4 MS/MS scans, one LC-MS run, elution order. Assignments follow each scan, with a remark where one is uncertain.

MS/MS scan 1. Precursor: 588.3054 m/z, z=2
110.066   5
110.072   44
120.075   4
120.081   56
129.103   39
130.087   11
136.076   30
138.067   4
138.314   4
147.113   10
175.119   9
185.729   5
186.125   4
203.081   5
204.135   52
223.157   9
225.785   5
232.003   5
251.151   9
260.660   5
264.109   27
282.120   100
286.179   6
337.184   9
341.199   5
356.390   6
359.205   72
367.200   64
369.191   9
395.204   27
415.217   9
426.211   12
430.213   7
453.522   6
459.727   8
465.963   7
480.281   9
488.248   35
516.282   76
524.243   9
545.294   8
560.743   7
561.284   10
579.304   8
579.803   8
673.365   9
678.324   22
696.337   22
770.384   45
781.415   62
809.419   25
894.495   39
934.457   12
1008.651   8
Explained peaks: 110.072 -> immonium H, 129.103 -> y1-H2O, 130.087 -> y1-NH3, 136.076 -> immonium Y, 147.113 -> y1, 186.125 -> y2-H2O, 204.135 -> y2, 223.157 -> int(HI-CO), 251.151 -> int(HI), 264.109 -> b3-H2O, 282.120 -> b3, 286.179 -> int(TAL), 367.200 -> y3, 395.204 -> b4, 415.217 -> int(IQ[+0.9840]TA), 480.281 -> y4, 516.282 -> y9++, 524.243 -> b5, 579.304 -> p-H2O++, 579.803 -> p-NH3++, 678.324 -> b7-H2O, 696.337 -> b7, 781.415 -> y7, 809.419 -> b8, 894.495 -> y8
Best match: SGHIQ[+0.9840]TALYGK (prob. 99%)
Molecular formula: C52H82N14O17; Theoretical neutral mass: 1174.5982 Da; Explained intensity: 65%

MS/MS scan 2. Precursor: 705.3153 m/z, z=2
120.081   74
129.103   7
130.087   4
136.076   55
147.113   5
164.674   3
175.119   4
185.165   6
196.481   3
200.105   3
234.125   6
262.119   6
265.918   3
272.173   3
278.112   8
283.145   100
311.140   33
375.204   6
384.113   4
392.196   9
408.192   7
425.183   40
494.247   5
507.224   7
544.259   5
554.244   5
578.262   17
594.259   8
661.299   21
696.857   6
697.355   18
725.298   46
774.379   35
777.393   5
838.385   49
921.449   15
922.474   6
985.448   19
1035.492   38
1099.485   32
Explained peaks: 120.081 -> immonium F, 129.103 -> y1-H2O, 130.087 -> y1-NH3, 136.076 -> immonium Y, 147.113 -> y1, 234.125 -> int(NF-CO), 262.119 -> int(NF), 278.112 -> int(YN), 283.145 -> a2, 311.140 -> b2, 375.204 -> int(NFL), 392.196 -> y3, 425.183 -> b3, 507.224 -> y4, 554.244 -> b4-H2O, 578.262 -> y5, 661.299 -> y6-CH4SO, 725.298 -> y6, 774.379 -> y7-CH4SO, 838.385 -> y7, 921.449 -> y8-CH4SO, 985.448 -> y8, 1035.492 -> y9-CH4SO, 1099.485 -> y9
Best match: FYNFLM[+15.9949]ADNMK (prob. 98%)
Molecular formula: C64H92N14O18S2; Theoretical neutral mass: 1408.6155 Da; Explained intensity: 88%

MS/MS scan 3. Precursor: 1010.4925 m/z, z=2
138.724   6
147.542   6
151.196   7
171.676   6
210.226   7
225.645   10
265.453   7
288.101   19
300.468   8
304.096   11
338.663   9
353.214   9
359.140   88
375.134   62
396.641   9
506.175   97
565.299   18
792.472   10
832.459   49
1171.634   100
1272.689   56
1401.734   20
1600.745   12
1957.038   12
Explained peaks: 288.101 -> b2, 359.140 -> b3, 506.175 -> b4, 565.299 -> y5, 832.459 -> y8, 1171.634 -> y11, 1272.689 -> y12, 1401.734 -> y13
Best match: [+42.0106]-MNAM[+15.9949]LETPELPAVFDGVK (prob. 75%); [+42.0106]-M[+15.9949]NAMLETPELPAVFDGVK (prob. 15%)

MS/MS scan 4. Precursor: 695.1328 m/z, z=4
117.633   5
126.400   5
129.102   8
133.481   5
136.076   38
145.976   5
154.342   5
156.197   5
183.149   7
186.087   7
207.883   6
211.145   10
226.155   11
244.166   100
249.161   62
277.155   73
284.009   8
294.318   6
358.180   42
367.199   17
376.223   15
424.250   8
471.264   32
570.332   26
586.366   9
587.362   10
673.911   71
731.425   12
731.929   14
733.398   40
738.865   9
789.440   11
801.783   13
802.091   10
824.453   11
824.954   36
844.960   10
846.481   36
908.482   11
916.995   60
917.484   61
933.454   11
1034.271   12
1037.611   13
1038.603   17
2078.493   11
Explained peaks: 129.102 -> y1-H2O, 136.076 -> immonium Y, 183.149 -> int(PL-CO), 186.087 -> int(NA), 211.145 -> int(PL), 226.155 -> y2-H2O, 244.166 -> y2, 249.161 -> a2, 277.155 -> b2, 358.180 -> int(PLM[+15.9949]), 376.223 -> b3, 471.264 -> int(PLM[+15.9949]L), 570.332 -> int(PLM[+15.9949]LV), 586.366 -> b5, 673.911 -> y12++, 731.425 -> y13++, 731.929 -> y13++ 13C, 733.398 -> b6, 824.453 -> y15++, 846.481 -> b7, 908.482 -> y17-NH3++, 916.995 -> y17++, 1037.611 -> y9
Best match: IYVPLM[+15.9949]LVNAADDPLVHESLLTIPK (prob. 90%)
Molecular formula: C128H209N29O37S; Theoretical neutral mass: 2776.5085 Da; Explained intensity: 71%

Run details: The material is from Homo sapiens. Proteins were digested with trypsin. The peptide ions were fragmented by HCD.